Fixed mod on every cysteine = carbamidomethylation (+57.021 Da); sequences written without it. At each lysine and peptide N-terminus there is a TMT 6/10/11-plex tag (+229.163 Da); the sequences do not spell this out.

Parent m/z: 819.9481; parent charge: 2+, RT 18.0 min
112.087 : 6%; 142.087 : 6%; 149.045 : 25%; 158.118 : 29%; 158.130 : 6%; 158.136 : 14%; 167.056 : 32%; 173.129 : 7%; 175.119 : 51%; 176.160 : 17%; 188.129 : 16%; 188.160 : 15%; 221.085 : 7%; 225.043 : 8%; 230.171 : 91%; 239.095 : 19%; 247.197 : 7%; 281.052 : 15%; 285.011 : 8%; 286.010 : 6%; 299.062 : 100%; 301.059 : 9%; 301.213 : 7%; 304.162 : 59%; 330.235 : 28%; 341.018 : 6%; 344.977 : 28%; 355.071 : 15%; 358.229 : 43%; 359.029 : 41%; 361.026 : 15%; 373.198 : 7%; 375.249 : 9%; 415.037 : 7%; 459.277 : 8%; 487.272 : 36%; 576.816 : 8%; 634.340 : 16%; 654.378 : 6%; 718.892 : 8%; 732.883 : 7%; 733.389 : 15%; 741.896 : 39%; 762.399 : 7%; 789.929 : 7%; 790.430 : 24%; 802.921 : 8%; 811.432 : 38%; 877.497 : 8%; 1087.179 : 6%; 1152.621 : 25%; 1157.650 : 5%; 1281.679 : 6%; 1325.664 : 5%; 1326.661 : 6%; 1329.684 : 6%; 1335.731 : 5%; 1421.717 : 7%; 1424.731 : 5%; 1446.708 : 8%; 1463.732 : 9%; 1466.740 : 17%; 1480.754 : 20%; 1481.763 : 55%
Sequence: QEFQSKEER [firm, 99%]
Modified residues: only the fixed ones | Monoisotopic mass: 1637.8779 Da | Error: +2.3 ppm | Matched intensity: 36% | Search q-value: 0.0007 | Source protein: Titin (Ttn, A2ASS6) | Protein's organism: Mus musculus | Neutral mass: 1637.882 Da | Residues whose order the peaks leave open: S5-E7
Annotation: 112.087 imm R-NH3, 175.119 y1, 230.171 intact tag, 304.162 y2, 330.235 a1, 358.229 b1, 459.277 a2, 487.272 b2, 576.816 y7(2+), 634.340 b3, 762.399 b4, 811.432 precursor-NH3(2+), 877.497 y5, 1152.621 y7, 1335.731 b7

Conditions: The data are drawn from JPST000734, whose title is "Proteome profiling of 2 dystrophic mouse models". Taxonomy: Mus musculus. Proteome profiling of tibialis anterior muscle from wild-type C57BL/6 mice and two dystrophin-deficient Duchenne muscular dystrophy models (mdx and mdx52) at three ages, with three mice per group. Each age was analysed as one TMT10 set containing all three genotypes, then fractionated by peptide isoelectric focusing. Experimental condition: strain: C57BL/6 background; material: tibialis anterior muscle; health: mixed: healthy and Duchenne muscular dystrophy models; time: 80 weeks of age; multiplexed genotypes: wild type, mdx, mdx52 (3 mice each); fraction: IEF fraction 67. The peptides result from digestion with trypsin. Which instrument and fragmentation? Q Exactive and HCD.